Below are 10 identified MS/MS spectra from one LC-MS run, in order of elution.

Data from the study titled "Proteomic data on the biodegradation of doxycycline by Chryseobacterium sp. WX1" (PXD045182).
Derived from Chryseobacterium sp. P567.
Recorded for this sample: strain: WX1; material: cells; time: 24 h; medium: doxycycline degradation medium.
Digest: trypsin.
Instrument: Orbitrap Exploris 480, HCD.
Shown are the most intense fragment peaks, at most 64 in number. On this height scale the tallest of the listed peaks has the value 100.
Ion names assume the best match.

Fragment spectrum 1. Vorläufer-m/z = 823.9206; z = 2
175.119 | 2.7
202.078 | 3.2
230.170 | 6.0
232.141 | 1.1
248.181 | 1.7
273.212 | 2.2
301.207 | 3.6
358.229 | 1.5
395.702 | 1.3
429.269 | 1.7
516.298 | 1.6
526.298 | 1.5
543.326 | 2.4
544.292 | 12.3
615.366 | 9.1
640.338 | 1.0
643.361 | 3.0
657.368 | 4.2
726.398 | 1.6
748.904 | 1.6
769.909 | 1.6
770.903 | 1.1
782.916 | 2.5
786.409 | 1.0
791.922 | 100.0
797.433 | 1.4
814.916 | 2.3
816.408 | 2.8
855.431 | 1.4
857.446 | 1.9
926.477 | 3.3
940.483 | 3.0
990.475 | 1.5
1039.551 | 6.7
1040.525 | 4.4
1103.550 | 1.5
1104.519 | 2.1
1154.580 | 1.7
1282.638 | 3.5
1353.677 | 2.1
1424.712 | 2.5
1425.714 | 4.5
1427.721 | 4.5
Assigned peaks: y1 +R 175.119 | y2 +G 232.141 | y5 +PTL 543.326 | y6 +N 657.368 | y7 +E 786.409 | y8 +A 857.446 | y10 +VM[Oxidation] 1103.550 | b1 +[TMT6plex]-A 301.207 | b2 +G 358.229 | b3 +A 429.269 | b4 +D 544.292 | b5 +V 643.361 | b8 +M[Oxidation]AE 990.475 | b9 +N 1104.519 | y5-NH3 526.298 | y6-NH3 640.338 | y9-CH4SO 940.483 | y10-CH4SO 1039.551 | y11-CH4SO 1154.580 | y13-CH4SO 1282.638 | b6-CH4SO 726.398 | b7-CH4SO 797.433 | b8-CH4SO 926.477 | b9-CH4SO 1040.525 | a1 273.212 | a4 516.298 | a5 615.366 | precursor-CH4SO^2 791.922 | precursor-H2O^2 814.916 | intact tag 230.170
Best match: [TMT6plex]-AGADVM[Oxidation]AENPTLGR
Conf.: 99%

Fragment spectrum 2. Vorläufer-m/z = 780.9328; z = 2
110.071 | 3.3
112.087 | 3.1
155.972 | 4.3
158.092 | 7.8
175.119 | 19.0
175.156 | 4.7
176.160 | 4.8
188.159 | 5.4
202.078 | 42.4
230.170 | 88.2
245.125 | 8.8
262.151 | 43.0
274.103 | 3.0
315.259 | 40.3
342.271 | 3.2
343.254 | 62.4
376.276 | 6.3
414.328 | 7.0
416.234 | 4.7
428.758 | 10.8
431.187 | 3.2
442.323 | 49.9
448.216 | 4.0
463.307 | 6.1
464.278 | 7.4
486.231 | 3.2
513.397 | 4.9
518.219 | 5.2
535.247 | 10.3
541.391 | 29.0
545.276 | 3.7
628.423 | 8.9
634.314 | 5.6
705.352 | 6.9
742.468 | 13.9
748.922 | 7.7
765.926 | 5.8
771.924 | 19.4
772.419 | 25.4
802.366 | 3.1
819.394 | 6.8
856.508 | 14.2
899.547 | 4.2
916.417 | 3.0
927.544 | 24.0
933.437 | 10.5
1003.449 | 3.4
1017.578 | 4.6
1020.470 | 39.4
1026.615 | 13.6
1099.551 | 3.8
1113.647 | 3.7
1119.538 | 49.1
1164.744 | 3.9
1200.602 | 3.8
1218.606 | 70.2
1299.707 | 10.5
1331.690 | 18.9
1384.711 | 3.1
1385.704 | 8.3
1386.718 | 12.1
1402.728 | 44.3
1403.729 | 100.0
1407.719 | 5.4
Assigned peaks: y1 +R 175.119 | y2 +S 262.151 | y4 +GE 448.216 | y5 +S 535.247 | y6 +V 634.314 | y7 +A 705.352 | y8 +N 819.394 | y9 +N 933.437 | y10 +S 1020.470 | y11 +V 1119.538 | y12 +V 1218.606 | b1 +[TMT6plex]-I 343.254 | b2 +V 442.323 | b3 +V 541.391 | b4 +S 628.423 | b5 +N 742.468 | b6 +N 856.508 | b7 +A 927.544 | b8 +V 1026.615 | b9 +S 1113.647 | b11 +GE 1299.707 | y1-NH3 158.092 | y2-NH3 245.125 | y4-NH3 431.187 | y5-NH3 518.219 | y8-NH3 802.366 | y9-NH3 916.417 | y10-NH3 1003.449 | y12-H2O 1200.602 | a1 315.259 | a2 414.328 | a3 513.397 | a7 899.547 | precursor-H2O^2 771.924 | precursor-NH3^2 772.419 | int. SGE 274.103 | imm(R-NH3) 112.087 | intact tag 230.170
Best match: [TMT6plex]-IVVSNNAVSGESR
Conf.: 99%

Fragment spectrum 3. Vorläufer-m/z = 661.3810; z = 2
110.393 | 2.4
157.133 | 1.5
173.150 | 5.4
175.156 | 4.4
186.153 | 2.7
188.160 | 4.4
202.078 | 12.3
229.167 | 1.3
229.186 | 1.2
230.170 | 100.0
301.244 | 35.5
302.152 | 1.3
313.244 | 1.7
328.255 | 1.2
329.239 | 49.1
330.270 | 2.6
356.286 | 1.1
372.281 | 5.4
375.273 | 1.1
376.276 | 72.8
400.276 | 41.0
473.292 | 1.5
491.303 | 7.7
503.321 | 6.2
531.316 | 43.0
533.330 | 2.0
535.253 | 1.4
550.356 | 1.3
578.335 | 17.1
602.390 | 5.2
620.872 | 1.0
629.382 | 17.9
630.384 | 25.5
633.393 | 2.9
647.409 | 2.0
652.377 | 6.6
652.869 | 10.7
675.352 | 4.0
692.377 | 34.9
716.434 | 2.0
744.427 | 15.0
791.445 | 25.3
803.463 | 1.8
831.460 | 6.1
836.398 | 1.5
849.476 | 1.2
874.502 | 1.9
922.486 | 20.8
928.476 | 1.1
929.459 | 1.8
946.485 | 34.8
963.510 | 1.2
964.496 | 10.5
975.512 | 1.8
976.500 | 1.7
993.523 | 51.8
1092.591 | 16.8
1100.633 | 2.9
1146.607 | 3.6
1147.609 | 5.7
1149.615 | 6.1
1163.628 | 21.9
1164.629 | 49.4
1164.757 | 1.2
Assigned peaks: y1 +K[TMT6plex] 376.276 | y2 +D 491.303 | y3 +S 578.335 | y4 +N 692.377 | y5 +V 791.445 | y6 +M 922.486 | y7 +A 993.523 | b1 +[TMT6plex]-V 329.239 | b2 +A 400.276 | b3 +M 531.316 | b4 +V 630.384 | b5 +N 744.427 | b6 +S 831.460 | b7 +D 946.485 | y2-H2O 473.292 | y4-NH3 675.352 | y7-H2O 975.512 | y7-NH3 976.500 | b7-H2O 928.476 | b7-NH3 929.459 | a1 301.244 | a2 372.281 | a3 503.321 | a4 602.390 | a5 716.434 | a6 803.463 | precursor-H2O^2 652.377 | precursor-NH3^2 652.869 | int. AMV 302.152 | intact tag 230.170
Best match: [TMT6plex]-VAMVNSDK[TMT6plex]
Conf.: 99%

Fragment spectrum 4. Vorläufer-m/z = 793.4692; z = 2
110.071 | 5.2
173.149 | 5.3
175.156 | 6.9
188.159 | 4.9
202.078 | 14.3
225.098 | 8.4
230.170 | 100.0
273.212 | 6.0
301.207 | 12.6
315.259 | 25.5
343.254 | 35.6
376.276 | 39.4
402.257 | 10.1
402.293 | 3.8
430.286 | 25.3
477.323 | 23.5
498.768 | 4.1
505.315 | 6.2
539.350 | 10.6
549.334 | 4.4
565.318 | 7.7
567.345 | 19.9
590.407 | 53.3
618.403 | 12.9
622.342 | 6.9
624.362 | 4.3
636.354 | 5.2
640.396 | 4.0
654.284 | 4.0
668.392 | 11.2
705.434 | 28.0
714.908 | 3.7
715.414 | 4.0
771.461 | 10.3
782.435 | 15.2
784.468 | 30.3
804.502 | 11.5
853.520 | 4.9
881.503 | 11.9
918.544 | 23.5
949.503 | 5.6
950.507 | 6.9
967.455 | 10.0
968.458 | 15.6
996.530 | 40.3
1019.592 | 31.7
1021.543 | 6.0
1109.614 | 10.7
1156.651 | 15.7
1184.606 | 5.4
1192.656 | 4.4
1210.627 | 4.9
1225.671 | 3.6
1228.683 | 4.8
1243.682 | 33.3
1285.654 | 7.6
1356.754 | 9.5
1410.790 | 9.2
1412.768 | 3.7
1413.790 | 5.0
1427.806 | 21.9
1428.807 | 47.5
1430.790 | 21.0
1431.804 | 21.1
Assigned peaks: y1 +K[TMT6plex] 376.276 | y2 +T 477.323 | y3 +L 590.407 | y4 +D 705.434 | y5 +V 804.502 | y6 +N 918.544 | y7 +T 1019.592 | y8 +H 1156.651 | y9 +S 1243.682 | y9^2 622.342 | b1 +[TMT6plex]-I 343.254 | b2 +S 430.286 | b3 +H 567.345 | b4 +T 668.392 | b5 +N 782.435 | b6 +V 881.503 | b7 +D 996.530 | b7^2 498.768 | b8 +L 1109.614 | y9-H2O 1225.671 | b3-H2O 549.334 | b9-H2O 1192.656 | a1 315.259 | a2 402.293 | a3 539.350 | a4 640.396 | precursor-H2O^2 784.468 | int. SH 225.098 | imm(H) 110.071 | intact tag 230.170
Best match: [TMT6plex]-ISHTNVDLTK[TMT6plex]
Conf.: 99%

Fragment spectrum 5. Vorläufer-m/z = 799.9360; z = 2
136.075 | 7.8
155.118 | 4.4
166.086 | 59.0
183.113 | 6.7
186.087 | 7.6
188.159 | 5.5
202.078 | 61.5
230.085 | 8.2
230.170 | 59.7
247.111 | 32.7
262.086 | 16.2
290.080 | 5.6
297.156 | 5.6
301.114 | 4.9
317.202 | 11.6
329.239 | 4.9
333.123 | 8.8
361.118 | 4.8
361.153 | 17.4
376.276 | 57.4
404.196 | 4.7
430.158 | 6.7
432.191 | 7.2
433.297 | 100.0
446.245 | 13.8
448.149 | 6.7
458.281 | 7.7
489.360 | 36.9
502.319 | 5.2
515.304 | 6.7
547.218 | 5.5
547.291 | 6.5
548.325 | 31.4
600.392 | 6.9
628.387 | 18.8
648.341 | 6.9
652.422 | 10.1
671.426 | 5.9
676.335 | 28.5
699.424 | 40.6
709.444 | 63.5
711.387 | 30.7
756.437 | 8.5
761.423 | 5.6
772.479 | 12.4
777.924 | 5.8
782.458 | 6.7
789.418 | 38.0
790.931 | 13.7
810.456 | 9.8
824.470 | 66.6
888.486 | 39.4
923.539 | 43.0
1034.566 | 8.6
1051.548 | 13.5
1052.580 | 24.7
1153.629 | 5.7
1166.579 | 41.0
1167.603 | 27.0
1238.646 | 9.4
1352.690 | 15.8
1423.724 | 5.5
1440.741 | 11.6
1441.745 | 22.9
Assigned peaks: y1 +K[TMT6plex] 376.276 | y2 +G 433.297 | y3 +D 548.325 | y4 +Y 711.387 | y5 +V 810.456 | y6 +L 923.539 | y7 +E 1052.580 | y8 +T 1153.629 | b1 +[TMT6plex]-S 317.202 | b2 +E 446.245 | b3 +T 547.291 | b4 +E 676.335 | b5 +L 789.418 | b6 +V 888.486 | b7 +Y 1051.548 | b8 +D 1166.579 | y7-H2O 1034.566 | a4 648.341 | a5 761.423 | precursor-H2O^2 790.931 | imm(Y) 136.075 | intact tag 230.170
Best match: [TMT6plex]-SETELVYDGK[TMT6plex]
Conf.: 99%

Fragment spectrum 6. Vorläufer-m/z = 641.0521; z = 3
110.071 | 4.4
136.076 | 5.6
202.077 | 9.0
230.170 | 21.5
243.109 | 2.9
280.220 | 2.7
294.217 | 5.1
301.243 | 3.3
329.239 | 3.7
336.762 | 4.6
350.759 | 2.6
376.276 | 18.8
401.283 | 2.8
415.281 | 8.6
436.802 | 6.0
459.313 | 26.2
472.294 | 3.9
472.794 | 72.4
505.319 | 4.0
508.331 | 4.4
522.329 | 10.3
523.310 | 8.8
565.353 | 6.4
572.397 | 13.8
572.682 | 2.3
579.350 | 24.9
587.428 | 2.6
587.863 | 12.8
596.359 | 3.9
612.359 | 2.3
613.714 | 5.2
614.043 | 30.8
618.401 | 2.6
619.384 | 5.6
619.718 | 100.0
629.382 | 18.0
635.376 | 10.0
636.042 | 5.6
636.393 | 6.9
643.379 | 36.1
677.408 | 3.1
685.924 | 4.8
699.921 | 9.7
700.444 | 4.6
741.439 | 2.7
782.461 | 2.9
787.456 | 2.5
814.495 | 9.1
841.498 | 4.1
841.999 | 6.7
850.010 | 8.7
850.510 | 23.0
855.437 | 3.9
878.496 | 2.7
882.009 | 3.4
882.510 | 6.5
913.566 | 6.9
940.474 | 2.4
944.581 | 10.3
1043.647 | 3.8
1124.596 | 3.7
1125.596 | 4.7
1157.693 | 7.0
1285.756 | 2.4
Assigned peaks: y1 +K[TMT6plex] 376.276 | y2 +M[Oxidation] 523.310 | y3 +L 636.393 | y5 +NQ 878.496 | b1 +[TMT6plex]-K[TMT6plex] 587.428 | b1^2 294.217 | b2^2 +I 350.759 | b3^2 +E 415.281 | b4 +D 944.581 | b4^2 472.794 | b5 +V 1043.647 | b5^2 522.329 | b6 +N 1157.693 | b6^2 579.350 | b7 +Q 1285.756 | b7^2 643.379 | b8^2 +L 699.921 | y2-CH4SO 459.313 | y3-CH4SO 572.397 | y5-CH4SO 814.495 | y6-CH4SO 913.566 | precursor-CH4SO^3 619.718 | precursor-NH3^3 635.376 | intact tag 230.170
Best match: [TMT6plex]-K[TMT6plex]IEDVNQLM[Oxidation]K[TMT6plex]
Conf.: 99%

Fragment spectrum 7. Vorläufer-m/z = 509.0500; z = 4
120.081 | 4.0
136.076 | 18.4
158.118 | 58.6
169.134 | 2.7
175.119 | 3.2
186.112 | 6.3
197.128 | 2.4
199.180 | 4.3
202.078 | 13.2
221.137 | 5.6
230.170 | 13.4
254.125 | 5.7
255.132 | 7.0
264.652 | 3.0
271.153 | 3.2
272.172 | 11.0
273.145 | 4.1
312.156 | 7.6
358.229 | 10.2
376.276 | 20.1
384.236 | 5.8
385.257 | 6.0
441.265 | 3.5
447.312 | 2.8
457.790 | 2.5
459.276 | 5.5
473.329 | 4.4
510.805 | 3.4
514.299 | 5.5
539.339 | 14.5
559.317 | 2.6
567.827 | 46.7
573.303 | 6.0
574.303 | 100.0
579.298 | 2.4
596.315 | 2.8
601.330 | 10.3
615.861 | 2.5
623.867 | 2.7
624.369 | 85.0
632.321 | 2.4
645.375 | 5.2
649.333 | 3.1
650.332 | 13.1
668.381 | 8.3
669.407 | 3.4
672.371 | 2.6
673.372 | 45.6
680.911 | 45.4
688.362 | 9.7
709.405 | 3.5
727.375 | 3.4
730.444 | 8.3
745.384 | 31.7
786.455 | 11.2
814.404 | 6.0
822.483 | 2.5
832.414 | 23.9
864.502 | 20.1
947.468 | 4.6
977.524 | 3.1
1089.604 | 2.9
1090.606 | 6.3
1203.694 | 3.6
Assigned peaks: y1 +K[TMT6plex] 376.276 | y2 +Y 539.339 | y3 +E 668.381 | y5 +PV 864.502 | y6^2 +R 510.805 | y7^2 +N 567.827 | y8^2 +L 624.369 | y9^2 +L 680.911 | y10^2 +V 730.444 | b1 +[TMT6plex]-Q 358.229 | b2 +T 459.276 | b3 +D 574.303 | b4 +V 673.372 | b5 +L 786.455 | y8-NH3^2 615.861 | b2-H2O 441.265 | a4 645.375 | int. PV-CO 169.134 | int. PV 197.128 | int. NR 271.153 | int. LNR 384.236 | imm(Y) 136.076 | intact tag 230.170
Best match: [TMT6plex]-QTDVLLNRPVEYK[TMT6plex]
Conf.: 99%

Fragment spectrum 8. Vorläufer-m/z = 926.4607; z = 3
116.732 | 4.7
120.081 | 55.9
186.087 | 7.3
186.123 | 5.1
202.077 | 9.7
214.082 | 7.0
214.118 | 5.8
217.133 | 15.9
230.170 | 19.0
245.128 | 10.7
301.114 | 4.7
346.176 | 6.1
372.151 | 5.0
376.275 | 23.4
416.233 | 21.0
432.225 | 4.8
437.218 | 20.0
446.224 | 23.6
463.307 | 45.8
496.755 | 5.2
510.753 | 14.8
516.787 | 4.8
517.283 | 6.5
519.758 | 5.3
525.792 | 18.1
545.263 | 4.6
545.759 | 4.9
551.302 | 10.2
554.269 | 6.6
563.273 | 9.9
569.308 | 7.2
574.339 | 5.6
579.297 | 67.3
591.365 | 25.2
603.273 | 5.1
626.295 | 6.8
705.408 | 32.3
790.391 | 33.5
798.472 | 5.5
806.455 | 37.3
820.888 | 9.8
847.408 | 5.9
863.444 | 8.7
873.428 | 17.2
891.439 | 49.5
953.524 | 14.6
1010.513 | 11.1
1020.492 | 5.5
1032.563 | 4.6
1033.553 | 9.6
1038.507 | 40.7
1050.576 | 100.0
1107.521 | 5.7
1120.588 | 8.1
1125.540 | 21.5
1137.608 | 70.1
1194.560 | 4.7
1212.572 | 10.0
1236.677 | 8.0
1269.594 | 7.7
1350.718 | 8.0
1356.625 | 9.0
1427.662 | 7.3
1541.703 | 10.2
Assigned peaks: y1 +K[TMT6plex] 376.275 | y2 +S 463.307 | y3 +Q 591.365 | y4 +N 705.408 | y5 +T 806.455 | y6 +F 953.524 | y7 +P 1050.576 | y7^2 525.792 | y8 +S 1137.608 | y8^2 569.308 | y9 +V 1236.677 | y10 +N 1350.718 | b2 +[TMT6plex]-GE 416.233 | b3 +Y 579.297 | b5 +PN 790.391 | b6 +T 891.439 | b7 +F 1038.507 | b8 +S 1125.540 | b9 +S 1212.572 | b10 +G 1269.594 | b11 +S 1356.625 | b12 +A 1427.662 | b13 +N 1541.703 | y3-NH3 574.339 | y7-H2O 1032.563 | y7-NH3 1033.553 | y7-H2O^2 516.787 | y7-NH3^2 517.283 | y8-NH3 1120.588 | b6-H2O 873.428 | b7-H2O 1020.492 | b8-H2O 1107.521 | b9-H2O 1194.560 | a3 551.302 | a6 863.444 | a7 1010.513 | int. AN 186.087 | int. NV-CO 186.123 | int. NV 214.118 | int. PF-CO 217.133 | int. PF 245.128 | int. PFT 346.176 | imm(F) 120.081 | intact tag 230.170
Best match: [TMT6plex]-GEYPNTFSSGSANVSPFTNQSK[TMT6plex]
Conf.: 99%

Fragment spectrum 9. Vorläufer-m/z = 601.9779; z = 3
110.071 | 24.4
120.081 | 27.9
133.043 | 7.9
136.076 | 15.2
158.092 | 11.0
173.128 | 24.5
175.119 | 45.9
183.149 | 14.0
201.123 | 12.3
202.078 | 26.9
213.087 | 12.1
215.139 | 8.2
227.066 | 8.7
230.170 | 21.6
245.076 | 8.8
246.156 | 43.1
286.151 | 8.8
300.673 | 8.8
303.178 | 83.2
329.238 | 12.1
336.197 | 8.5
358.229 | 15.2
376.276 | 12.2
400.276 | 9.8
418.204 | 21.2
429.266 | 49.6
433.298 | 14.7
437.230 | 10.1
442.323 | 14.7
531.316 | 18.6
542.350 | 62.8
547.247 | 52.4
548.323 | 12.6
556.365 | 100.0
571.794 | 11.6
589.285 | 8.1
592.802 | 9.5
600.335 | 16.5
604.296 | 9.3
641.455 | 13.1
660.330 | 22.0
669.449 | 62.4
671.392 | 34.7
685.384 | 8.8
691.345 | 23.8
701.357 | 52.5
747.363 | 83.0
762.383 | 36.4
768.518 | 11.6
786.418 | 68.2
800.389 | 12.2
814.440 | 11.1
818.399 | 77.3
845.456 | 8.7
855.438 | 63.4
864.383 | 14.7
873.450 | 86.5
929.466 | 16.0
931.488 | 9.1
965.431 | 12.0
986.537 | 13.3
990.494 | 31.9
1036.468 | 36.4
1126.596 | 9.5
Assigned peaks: y1 +R 175.119 | y2 +Q 303.178 | y6 701.357 | y7 +L 814.440 | y8 +D 929.466 | b2 +[TMT6plex]-GL 400.276 | b3 +M 531.316 | b4 +C[Carbamidomethyl] 691.345 | b5 +A 762.383 | b7 +ID 990.494 | y1-NH3 158.092 | y2-NH3 286.151 | imm(C(cam)) 133.043 | intact tag 230.170
Best match: [TMT6plex]-GLMC[Carbamidomethyl]AIDLPTAEQR
Conf.: 90%

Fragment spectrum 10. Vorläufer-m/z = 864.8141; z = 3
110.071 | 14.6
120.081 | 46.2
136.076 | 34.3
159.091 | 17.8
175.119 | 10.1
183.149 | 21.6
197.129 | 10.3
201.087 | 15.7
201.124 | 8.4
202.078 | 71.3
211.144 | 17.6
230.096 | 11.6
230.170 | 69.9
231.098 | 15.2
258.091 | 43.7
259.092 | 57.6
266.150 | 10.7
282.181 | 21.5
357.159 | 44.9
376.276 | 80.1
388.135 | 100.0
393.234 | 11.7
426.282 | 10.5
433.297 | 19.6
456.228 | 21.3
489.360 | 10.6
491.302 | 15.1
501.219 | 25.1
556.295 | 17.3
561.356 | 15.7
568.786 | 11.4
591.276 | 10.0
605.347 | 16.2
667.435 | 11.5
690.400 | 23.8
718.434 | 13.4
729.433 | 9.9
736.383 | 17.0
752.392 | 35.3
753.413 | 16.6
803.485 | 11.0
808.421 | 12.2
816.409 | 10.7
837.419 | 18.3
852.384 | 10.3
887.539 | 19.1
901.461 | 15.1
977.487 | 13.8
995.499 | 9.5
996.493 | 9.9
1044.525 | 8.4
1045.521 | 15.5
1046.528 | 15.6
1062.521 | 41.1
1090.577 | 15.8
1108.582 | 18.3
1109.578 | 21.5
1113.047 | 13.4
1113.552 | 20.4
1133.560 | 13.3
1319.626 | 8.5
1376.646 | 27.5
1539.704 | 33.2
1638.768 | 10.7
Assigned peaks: y1 +K[TMT6plex] 376.276 | y2 +G 433.297 | y3 +Q 561.356 | y4 +E 690.400 | y5 +I 803.485 | b1 +[TMT6plex]-Y 393.234 | b8 995.499 | b9 +I 1108.582 | b8-H2O 977.487 | imm(Y) 136.076 | intact tag 230.170 | b9 M+1 1109.578
Best match: [TMT6plex]-YGNTTAASIPIALSEAIEQGK[TMT6plex]
Conf.: 98%